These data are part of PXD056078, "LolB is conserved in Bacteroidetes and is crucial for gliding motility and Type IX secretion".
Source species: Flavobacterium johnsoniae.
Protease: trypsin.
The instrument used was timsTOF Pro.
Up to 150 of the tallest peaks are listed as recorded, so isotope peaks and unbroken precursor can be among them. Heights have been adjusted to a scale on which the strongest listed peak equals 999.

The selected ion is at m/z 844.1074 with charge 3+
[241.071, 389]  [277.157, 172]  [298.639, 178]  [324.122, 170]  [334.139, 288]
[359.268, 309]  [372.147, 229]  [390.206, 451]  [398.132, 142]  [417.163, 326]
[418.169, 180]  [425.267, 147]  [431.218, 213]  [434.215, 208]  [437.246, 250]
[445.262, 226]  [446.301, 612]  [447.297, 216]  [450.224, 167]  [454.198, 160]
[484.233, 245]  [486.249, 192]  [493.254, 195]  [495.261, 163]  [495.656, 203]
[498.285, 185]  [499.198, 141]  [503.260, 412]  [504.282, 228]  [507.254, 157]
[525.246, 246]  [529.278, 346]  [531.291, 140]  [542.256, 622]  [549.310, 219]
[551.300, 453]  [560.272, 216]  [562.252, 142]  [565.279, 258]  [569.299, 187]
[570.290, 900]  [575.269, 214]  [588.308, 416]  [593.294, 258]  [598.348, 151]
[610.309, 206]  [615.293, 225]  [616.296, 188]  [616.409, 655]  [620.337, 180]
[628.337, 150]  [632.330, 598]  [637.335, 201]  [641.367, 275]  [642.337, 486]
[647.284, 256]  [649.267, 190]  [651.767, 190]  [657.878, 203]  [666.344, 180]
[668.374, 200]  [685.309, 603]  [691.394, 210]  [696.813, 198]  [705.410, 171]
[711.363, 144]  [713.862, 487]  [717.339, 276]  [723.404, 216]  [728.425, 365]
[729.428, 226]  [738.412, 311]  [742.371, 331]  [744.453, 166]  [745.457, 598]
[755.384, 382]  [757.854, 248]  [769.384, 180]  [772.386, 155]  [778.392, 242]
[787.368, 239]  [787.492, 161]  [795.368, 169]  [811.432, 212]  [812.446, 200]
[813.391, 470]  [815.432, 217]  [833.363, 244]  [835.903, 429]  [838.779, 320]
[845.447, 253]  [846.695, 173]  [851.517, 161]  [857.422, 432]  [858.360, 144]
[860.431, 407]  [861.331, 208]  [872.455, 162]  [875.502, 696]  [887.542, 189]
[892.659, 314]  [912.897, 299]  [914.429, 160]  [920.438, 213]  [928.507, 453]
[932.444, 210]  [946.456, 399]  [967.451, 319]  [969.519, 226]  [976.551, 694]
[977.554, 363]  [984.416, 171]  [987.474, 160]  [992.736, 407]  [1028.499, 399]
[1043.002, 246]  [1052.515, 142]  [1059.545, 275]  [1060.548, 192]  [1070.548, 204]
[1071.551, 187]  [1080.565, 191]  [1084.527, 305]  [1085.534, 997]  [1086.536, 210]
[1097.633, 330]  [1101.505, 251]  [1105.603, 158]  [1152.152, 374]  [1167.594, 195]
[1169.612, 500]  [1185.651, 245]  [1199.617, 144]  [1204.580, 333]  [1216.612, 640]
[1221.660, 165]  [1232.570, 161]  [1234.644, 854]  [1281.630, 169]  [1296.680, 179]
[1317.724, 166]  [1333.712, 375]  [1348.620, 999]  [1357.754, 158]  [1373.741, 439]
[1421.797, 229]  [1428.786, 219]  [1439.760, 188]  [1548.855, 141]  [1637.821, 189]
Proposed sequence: VQDQVAESQVIVEETMQGISIVK, probability 0.90
Mods: none
Elemental formula: C108H184N28O39S
Calculated monoisotopic mass: 2529.2996 Da
Error: +0.3 ppm
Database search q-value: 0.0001
Residues the ladder does not order: V1-V5, A6-S8, Q9-V10, G18-I19, I21-K23
Labelled peaks: y3 359.268 | y4 446.301 | b4-NH3 454.198 | b5 570.290 | y6 616.409 | y7 744.453 | b8 857.422 | y16-NH3(2+) 872.455 | y8 875.502 | b9-H2O 967.451 | y9 976.551 | y9+i 977.554 | b10 1084.527 | y10 1105.603 | y11-H2O 1216.612 | y11 1234.644 | b12 1296.680 | y12 1333.712 | y13-H2O 1428.786 | b15-H2O 1637.821